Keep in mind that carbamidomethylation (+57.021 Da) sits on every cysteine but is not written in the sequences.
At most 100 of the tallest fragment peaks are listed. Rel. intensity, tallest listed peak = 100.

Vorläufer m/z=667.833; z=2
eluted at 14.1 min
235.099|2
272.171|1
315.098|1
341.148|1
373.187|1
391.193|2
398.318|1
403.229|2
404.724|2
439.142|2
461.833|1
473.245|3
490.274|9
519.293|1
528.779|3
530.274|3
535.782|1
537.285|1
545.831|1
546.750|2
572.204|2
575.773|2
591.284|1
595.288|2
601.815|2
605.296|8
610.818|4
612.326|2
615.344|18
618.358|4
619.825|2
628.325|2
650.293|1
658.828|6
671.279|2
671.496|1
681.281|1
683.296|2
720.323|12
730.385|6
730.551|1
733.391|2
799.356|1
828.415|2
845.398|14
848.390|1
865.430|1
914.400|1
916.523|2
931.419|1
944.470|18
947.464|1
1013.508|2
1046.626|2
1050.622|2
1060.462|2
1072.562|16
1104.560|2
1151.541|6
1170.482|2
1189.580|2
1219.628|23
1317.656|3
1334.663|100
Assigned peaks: {"341.148": "int. PNE", "373.187": "b3-18", "391.193": "b3", "473.245": "b4-17", "490.274": "b4", "601.815": "y10-17^2+", "605.296": "b5", "615.344": "y5", "658.828": "prec-18^2+", "720.323": "b6", "730.385": "y6", "799.356": "b7-18", "845.398": "y7", "914.400": "b8-17", "931.419": "b8", "944.470": "y8", "1060.462": "b9", "1072.562": "y9", "1219.628": "y10", "1334.663": "prec"}
Leading candidate: DFKVDDPNEKK - confident
Mods: none; Calculated monoisotopic mass: 1333.6514 Da; Intensity explained: 74%; Bonds covered: 8 of 10; From protein: HlyD family secretion protein (SAMN05444388_101241, A0A1M6RF54)

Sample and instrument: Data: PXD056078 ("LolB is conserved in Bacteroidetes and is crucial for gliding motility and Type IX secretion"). Material from Flavobacterium johnsoniae was analysed. Protease used: trypsin. Tandem mass spectra were obtained on timsTOF Pro.